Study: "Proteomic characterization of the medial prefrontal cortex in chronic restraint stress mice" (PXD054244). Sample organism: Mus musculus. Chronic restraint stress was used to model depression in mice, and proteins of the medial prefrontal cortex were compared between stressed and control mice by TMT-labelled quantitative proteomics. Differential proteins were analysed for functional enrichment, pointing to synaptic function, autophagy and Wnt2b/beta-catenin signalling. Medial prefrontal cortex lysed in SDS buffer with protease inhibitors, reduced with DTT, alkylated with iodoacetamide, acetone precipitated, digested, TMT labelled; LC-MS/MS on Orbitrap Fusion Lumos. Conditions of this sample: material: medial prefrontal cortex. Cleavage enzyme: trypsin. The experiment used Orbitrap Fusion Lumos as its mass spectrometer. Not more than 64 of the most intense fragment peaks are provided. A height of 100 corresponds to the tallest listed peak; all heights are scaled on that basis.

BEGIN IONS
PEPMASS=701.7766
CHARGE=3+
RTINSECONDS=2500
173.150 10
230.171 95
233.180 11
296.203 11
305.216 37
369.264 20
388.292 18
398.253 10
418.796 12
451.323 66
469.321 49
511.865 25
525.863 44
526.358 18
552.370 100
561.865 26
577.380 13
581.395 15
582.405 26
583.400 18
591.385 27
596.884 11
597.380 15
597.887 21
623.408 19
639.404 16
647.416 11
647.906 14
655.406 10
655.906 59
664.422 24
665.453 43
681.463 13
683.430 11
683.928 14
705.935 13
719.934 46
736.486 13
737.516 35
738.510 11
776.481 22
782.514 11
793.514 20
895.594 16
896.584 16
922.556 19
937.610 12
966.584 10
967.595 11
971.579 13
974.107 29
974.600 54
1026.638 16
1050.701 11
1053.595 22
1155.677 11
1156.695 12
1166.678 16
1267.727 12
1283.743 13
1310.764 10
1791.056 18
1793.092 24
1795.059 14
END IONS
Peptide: (+304.21)-K(+304.21)VTLMEQLTK(+304.21) (near certain)
Molecular formula: C76[13C]21H170N16[15N]6O25S
Calculated monoisotopic mass: 2102.2955 Da
Error: +5.9 ppm
Bond coverage: 9 of 9
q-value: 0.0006
Organism: Mus musculus
Neutral mass: 2102.308 Da
Marked peaks: tag ion (305.216), b1^2 (369.264), b2^2 (418.796), y1 (451.323), b3^2 (469.321), b4^2 (525.863), y2 (552.370), b5^2 (591.385), b6^2 (655.906), y3 (665.453), b7^2 (719.934), b1 (737.516), b8^2 (776.481), y4 (793.514), y5 (922.556), y6 (1053.595), y7 (1166.678), y8 (1267.727)